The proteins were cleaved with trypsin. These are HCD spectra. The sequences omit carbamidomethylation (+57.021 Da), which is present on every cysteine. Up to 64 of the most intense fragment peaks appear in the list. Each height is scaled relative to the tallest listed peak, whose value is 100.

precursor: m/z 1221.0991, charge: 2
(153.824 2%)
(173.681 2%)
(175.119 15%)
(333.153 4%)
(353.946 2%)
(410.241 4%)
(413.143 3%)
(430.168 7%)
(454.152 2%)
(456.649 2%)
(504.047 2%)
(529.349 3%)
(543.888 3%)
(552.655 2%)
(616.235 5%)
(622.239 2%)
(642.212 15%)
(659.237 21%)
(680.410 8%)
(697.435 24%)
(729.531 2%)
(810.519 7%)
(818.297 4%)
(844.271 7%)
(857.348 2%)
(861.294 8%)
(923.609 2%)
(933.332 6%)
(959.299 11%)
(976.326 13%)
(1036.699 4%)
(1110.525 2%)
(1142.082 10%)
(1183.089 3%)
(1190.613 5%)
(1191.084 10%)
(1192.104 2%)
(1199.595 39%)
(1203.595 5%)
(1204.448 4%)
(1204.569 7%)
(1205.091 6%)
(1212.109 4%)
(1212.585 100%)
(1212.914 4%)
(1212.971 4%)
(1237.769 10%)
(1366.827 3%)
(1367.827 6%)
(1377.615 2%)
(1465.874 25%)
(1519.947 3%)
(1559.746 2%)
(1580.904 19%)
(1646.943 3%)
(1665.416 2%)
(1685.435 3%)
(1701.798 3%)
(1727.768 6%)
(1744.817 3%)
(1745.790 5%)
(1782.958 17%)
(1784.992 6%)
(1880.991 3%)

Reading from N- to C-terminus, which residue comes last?
It is arginine (R).

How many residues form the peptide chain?
22 residues.

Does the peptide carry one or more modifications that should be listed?
Yes, list carbamylation on the N-terminus.

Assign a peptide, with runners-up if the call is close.
(+43.01)-DRDNDSDDVESNLLLPAGIALR
ID confidence: near certain

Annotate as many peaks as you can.
  175.119 y1
  410.241 int. PAGIA
  413.143 b3-17
  430.168 b3
  529.349 y5
  642.212 b5-17
  659.237 b5
  680.410 y7-17
  697.435 y7
  810.519 y8
  844.271 b7-17
  861.294 b7
  923.609 y9
  959.299 b8-17
  976.326 b8
  1036.699 y10
  1142.082 y21(2+)
  1204.448 b10
  1212.109 prec-18(2+)
  1212.585 prec-17(2+)
  1237.769 y12
  1465.874 y14
  1580.904 y15
  1782.958 y17

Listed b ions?
b3, b5, b7, b8 and b10.

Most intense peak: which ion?
The peak at m/z 1212.585 is prec-17(2+): the whole peptide after loss of ammonia.

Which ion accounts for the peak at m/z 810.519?
The signal at m/z 810.519 corresponds to y8, namely the last 8 residues (LPAGIALR), charge 1+.